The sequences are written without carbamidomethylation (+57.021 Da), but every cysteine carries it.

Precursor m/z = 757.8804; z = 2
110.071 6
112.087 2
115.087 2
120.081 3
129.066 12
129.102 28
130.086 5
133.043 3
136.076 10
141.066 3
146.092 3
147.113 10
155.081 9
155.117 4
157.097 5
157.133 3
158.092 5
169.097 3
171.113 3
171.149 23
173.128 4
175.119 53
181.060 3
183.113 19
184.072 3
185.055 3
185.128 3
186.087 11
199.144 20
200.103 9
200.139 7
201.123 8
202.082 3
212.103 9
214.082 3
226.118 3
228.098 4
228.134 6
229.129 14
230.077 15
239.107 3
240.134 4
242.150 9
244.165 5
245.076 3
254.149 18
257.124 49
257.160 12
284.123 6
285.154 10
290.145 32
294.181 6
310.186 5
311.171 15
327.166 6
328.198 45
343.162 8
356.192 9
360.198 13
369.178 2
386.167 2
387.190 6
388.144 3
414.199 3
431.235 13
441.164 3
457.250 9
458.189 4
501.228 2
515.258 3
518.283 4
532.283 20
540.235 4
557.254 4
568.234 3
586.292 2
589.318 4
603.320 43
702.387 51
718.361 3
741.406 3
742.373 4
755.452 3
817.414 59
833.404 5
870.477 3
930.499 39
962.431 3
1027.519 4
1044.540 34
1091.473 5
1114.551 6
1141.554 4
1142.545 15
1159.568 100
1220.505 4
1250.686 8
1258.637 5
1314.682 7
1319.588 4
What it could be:
#1 AGAGVDNIDVATAGQR 99%
Modifications: none | Calculated mass: 1513.7485 Da | Precursor mass error: -1.5 ppm | Explained intensity: 65% | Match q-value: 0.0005 | Residues whose order the peaks leave open: A1-G2, G14-Q15
Interpreted peaks:
- imm R-NH3, 112.087
- b2+, 129.066
- int(GV-CO), 129.102
- int(GV), 157.097
- y1-NH3+, 158.092
- int(VA), 171.113
- y1+, 175.119
- int(GQ), 186.087
- b3+, 200.103
- int(NI-CO), 200.139
- int(DN-CO), 202.082
- int(NI), 228.134
- a4+, 229.129
- int(DN), 230.077
- b4+, 257.124
- int(GAGV), 285.154
- a5+, 328.198
- int(DNI), 343.162
- b5+, 356.192
- y3+, 360.198
- int(GVDN), 386.167
- int(DVAT), 387.190
- y4+, 431.235
- int(DNID), 458.189
- y5-NH3+, 515.258
- y5+, 532.283
- b7-NH3+, 568.234
- y6-NH3+, 586.292
- y6+, 603.320
- y7+, 702.387
- y8+, 817.414
- y9+, 930.499
- y10-NH3+, 1027.519
- y10+, 1044.540
- y11-H2O+, 1141.554
- y11-NH3+, 1142.545
- y11+, 1159.568
- y12+, 1258.637

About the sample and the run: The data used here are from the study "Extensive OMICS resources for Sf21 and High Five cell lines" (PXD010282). The study covers Spodoptera frugiperda and Trichoplusia ni. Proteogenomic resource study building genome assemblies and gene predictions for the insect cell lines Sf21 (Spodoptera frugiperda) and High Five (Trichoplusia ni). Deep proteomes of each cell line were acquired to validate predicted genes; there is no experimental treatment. Conditions of this sample: strain: Sf21; material: cells; extract: tryptic peptides, high pH reversed-phase prefractionated; method: MaxQuant Andromeda peak list, HCD FTMS. Protein cleavage by trypsin. Where isotope peaks gave a fragment's charge, it was converted to its singly charged m/z.